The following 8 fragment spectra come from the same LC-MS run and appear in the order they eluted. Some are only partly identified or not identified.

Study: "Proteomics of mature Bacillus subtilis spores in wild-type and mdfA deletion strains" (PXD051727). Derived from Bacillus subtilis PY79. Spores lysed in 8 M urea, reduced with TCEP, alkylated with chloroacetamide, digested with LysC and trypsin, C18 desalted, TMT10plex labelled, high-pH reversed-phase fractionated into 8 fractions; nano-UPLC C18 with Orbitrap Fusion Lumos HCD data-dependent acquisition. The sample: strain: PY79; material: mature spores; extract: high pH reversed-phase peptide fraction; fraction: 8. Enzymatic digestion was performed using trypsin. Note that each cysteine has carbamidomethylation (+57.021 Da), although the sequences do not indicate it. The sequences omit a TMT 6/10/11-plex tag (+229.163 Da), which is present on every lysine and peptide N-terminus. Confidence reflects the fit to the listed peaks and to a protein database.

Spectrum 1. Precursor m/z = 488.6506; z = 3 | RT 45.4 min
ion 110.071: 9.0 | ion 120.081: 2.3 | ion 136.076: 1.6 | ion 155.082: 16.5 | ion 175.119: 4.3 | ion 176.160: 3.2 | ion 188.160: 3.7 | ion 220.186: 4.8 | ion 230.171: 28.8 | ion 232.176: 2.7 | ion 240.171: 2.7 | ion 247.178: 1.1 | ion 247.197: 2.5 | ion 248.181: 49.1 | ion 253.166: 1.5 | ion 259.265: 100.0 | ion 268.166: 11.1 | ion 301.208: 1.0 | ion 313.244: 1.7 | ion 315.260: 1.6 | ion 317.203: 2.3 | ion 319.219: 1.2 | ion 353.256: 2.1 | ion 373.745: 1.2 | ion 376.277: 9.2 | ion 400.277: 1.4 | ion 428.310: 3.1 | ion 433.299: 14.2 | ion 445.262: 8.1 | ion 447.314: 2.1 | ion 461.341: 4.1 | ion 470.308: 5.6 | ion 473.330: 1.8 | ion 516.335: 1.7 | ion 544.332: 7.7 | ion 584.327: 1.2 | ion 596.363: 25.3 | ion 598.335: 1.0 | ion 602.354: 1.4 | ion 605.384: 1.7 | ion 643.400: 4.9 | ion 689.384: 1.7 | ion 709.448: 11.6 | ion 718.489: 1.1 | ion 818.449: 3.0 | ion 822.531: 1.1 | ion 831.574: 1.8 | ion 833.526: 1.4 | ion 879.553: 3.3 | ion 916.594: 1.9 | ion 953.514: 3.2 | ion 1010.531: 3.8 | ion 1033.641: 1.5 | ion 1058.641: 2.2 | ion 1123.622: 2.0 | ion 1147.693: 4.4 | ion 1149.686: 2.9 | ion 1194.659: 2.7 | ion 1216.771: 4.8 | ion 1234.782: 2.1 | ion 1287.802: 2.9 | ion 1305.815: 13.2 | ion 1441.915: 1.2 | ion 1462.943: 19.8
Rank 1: KESLTAK, 65%; something else, 35%
Marked peaks: tag ion = 230.171; y1 = 376.277; y2 = 447.314; b4 = 916.594

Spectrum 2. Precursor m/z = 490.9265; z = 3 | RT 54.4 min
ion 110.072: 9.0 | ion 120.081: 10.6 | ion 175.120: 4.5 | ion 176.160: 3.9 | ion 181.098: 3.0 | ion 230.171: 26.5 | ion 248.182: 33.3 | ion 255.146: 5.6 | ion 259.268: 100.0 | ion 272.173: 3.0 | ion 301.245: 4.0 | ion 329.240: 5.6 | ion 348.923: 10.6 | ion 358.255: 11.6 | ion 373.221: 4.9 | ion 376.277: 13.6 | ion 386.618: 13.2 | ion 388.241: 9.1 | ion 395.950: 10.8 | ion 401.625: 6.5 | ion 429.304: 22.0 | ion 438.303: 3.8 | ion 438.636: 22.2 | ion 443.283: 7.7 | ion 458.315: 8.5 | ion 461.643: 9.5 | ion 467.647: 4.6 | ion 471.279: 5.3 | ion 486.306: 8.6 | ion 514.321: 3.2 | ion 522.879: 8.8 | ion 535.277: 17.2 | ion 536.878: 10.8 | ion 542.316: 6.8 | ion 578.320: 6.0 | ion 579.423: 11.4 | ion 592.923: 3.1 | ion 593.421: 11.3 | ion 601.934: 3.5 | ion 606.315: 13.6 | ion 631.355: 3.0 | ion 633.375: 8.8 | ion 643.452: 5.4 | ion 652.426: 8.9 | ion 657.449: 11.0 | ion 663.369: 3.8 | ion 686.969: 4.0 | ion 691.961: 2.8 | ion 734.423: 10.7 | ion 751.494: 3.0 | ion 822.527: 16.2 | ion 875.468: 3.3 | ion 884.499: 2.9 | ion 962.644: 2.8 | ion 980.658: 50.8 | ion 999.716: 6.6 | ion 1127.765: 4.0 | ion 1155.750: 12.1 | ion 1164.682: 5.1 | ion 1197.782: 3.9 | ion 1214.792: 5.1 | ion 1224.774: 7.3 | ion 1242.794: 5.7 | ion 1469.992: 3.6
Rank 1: TGM[Oxidation]AMTFITPR, 90%
Error: +0.2 ppm
Marked peaks: F immonium = 120.081; y1 = 175.120; tag ion = 230.171; y2-NH3 = 255.146; y2 = 272.173; y3 = 373.221; b2 = 388.241; b3-CH4SO = 471.279; y4 = 486.306; b3 = 535.277; b4-CH4SO = 542.316; a4 = 578.320; b4 = 606.315; y5 = 633.375; y6 = 734.423

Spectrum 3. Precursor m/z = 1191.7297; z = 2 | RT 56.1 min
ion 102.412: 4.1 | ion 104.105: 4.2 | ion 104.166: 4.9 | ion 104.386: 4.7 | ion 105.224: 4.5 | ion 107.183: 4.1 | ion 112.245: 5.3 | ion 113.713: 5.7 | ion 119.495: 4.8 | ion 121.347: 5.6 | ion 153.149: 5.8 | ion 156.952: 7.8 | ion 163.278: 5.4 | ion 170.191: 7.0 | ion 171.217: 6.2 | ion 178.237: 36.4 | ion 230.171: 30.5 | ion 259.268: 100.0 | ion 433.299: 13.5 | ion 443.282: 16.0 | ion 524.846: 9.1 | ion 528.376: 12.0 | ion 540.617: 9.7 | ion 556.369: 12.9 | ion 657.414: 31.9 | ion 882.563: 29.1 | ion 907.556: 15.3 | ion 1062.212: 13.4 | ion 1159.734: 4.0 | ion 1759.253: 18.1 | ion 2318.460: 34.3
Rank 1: VNITIHTAKPGM[Oxidation]VIGK, 90%
Error: +0.5 ppm
Marked peaks: tag ion = 230.171; y2 = 433.299; b2 = 443.282; a3 = 528.376; b3 = 556.369; b4 = 657.414; y7-CH4SO = 882.563; b6 = 907.556; precursor-CH4SO²⁺ = 1159.734

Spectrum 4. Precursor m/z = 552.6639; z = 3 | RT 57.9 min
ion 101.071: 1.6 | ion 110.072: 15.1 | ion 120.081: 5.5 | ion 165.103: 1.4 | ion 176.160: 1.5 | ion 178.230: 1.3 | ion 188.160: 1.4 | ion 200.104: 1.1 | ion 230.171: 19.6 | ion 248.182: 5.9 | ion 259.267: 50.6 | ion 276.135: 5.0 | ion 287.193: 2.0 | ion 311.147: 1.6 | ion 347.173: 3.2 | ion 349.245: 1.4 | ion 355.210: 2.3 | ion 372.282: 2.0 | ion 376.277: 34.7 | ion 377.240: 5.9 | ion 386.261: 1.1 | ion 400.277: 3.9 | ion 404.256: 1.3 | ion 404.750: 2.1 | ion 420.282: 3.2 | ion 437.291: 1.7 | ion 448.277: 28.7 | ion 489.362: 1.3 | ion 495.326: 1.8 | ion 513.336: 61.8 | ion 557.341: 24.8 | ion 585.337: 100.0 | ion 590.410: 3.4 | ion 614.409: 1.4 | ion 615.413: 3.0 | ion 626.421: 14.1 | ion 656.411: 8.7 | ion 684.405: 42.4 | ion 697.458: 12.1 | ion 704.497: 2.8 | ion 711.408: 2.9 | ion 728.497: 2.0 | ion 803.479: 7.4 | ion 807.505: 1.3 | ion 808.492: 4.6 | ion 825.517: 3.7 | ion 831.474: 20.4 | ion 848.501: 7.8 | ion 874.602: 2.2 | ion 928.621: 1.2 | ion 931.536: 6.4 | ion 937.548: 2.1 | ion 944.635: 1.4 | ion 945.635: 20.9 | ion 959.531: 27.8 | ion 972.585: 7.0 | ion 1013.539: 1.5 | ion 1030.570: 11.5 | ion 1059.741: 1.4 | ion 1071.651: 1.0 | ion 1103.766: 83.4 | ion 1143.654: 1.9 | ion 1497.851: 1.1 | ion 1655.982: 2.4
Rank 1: FAHVFQAIHK, 99%
Error: -0.9 ppm
Marked peaks: Q immonium = 101.071; H immonium = 110.072; F immonium = 120.081; internal QA = 200.104; tag ion = 230.171; internal FQ = 276.135; internal FQA = 347.173; a1 = 349.245; y1 = 376.277; b1 = 377.240; y5-NH3²⁺ = 404.750; a2 = 420.282; b2 = 448.277; y2-H2O = 495.326; y2 = 513.336; a3 = 557.341; b3 = 585.337; y3 = 626.421; a4 = 656.411; b4 = 684.405; y4 = 697.458; a5 = 803.479; y5-NH3 = 808.492; y5 = 825.517; b5 = 831.474; a6 = 931.536; b6 = 959.531; y6 = 972.585; b7-NH3 = 1013.539; b7 = 1030.570; y7 = 1071.651; b8 = 1143.654; precursor = 1655.982

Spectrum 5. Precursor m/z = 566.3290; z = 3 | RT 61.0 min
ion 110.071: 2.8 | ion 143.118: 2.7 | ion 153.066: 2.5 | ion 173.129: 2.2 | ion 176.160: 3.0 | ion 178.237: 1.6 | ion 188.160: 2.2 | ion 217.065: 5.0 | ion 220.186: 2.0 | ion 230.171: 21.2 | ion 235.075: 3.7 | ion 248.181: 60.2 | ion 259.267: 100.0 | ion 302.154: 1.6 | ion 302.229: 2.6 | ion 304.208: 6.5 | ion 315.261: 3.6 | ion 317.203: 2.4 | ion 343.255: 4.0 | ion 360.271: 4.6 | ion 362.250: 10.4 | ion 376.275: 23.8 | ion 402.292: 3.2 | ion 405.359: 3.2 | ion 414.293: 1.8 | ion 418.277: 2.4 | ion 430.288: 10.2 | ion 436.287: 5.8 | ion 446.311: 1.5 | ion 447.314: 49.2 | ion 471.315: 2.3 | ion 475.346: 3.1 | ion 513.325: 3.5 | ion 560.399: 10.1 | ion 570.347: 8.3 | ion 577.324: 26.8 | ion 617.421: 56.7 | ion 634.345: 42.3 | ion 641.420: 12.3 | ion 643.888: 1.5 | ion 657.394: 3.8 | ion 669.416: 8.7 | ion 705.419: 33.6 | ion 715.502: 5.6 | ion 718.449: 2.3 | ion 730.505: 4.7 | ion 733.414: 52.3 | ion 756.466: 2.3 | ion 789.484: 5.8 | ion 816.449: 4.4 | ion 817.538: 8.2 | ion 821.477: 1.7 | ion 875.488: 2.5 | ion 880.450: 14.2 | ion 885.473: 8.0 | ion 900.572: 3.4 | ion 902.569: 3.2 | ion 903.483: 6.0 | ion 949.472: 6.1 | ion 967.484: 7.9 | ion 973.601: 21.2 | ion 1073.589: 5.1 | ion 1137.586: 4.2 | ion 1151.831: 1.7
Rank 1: SIM[Oxidation]GVM[Oxidation]SLGIAK, 99%
Error: -1.0 ppm
Marked peaks: internal M[Oxidation]S-H2O = 217.065; tag ion = 230.171; internal M[Oxidation]S = 235.075; b1 = 317.203; y1 = 376.275; a2 = 402.292; b2 = 430.288; y2 = 447.314; b3-CH4SO = 513.325; y3 = 560.399; b4-CH4SO = 570.347; b3 = 577.324; y4 = 617.421; b4 = 634.345; b5-CH4SO = 669.416; a5 = 705.419; y5 = 730.505; b5 = 733.414; b6-CH4SO = 816.449; y6 = 817.538; b6 = 880.450; y7-CH4SO = 900.572; b7-CH4SO = 903.483; b7-H2O = 949.472; b7 = 967.484; b9-CH4SO = 1073.589; b9 = 1137.586

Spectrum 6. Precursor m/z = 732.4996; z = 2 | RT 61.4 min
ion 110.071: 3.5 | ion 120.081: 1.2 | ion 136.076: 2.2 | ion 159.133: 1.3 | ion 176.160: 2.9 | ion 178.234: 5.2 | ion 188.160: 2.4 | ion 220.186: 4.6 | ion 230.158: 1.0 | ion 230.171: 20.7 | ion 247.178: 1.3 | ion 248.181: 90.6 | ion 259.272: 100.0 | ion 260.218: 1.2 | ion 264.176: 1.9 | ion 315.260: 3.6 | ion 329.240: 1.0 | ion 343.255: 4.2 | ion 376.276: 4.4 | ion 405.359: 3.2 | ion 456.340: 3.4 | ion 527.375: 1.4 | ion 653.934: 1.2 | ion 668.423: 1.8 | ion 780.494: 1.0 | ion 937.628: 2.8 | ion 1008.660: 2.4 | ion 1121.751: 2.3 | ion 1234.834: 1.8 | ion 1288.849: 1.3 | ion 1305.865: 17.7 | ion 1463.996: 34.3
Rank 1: LLAGFKK, 90%
Error: +0.2 ppm
Marked peaks: F immonium = 120.081; tag ion = 230.171; a1 = 315.260; b1 = 343.255; y1 = 376.276; b2 = 456.340; b3 = 527.375; y4 = 937.628; y5 = 1008.660; y6 = 1121.751; precursor = 1463.996

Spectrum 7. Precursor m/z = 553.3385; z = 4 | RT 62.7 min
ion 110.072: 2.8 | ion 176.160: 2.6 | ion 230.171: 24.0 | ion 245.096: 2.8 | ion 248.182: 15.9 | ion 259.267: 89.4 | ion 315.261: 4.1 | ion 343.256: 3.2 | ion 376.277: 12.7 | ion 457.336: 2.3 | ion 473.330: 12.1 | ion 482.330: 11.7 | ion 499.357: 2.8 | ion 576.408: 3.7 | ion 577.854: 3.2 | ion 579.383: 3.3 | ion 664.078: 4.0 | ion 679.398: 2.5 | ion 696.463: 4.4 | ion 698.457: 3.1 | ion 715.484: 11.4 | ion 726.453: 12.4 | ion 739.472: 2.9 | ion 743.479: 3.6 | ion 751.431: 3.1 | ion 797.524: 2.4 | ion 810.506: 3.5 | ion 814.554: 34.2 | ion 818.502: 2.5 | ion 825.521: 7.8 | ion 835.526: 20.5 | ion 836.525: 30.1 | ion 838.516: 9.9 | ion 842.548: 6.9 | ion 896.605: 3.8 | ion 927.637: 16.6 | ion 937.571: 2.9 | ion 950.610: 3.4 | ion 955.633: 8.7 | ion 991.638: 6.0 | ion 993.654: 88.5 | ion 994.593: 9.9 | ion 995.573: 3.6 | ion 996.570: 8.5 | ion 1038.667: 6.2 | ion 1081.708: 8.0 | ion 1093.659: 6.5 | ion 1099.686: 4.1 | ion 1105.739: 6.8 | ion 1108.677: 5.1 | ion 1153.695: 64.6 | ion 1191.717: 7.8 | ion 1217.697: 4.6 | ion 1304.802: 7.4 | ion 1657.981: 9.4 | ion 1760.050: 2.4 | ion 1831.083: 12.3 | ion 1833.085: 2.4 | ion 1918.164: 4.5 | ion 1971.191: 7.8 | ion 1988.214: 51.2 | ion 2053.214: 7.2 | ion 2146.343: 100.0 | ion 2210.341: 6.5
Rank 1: IRPFVLM[Oxidation]DPYKK, 99%
Error: -0.7 ppm
Marked peaks: tag ion = 230.171; a1 = 315.261; b1 = 343.256; y1 = 376.277; b2-NH3 = 482.330; b2 = 499.357; b3-NH3 = 579.383; a4 = 715.484; b4-NH3 = 726.453; b4 = 743.479; a5 = 814.554; b5-NH3 = 825.521; b5 = 842.548; y3 = 896.605; a6 = 927.637; b6 = 955.633; y4 = 993.654; b7-CH4SO = 1038.667; y5 = 1108.677; b8-CH4SO = 1153.695; y6-CH4SO = 1191.717; b8 = 1217.697; y7-CH4SO = 1304.802; precursor = 2210.341

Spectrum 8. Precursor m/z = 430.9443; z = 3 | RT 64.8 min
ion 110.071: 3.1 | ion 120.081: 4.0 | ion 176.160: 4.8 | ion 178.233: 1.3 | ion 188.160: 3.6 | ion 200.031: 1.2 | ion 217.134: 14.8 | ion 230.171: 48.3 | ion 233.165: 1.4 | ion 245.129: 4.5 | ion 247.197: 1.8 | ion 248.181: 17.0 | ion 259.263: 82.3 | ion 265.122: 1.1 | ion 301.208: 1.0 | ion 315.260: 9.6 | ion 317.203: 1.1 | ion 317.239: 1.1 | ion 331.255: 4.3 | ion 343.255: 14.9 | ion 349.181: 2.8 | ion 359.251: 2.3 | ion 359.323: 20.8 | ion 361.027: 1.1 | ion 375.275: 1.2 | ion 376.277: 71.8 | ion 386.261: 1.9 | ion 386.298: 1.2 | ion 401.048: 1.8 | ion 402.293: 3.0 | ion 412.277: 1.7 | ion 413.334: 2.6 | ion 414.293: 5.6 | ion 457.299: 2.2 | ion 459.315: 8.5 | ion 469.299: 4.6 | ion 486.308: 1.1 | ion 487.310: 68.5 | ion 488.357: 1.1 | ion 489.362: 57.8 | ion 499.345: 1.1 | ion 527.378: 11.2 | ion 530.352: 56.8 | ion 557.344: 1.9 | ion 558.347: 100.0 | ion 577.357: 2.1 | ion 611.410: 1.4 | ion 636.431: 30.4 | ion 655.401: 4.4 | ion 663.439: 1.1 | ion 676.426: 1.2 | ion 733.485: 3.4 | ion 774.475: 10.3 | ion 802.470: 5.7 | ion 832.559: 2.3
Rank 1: LSGAPFIK, 99%
Error: -0.2 ppm
Marked peaks: F immonium = 120.081; internal PF-CO = 217.134; tag ion = 230.171; internal PF = 245.129; a1 = 315.260; b1 = 343.255; y1-NH3 = 359.251; y1 = 376.277; a2 = 402.293; b2-H2O = 412.277; a3 = 459.315; b3-H2O = 469.299; b3 = 487.310; y2 = 489.362; a4 = 530.352; b4 = 558.347; y3 = 636.431; b5 = 655.401; y4 = 733.485; a6 = 774.475; b6 = 802.470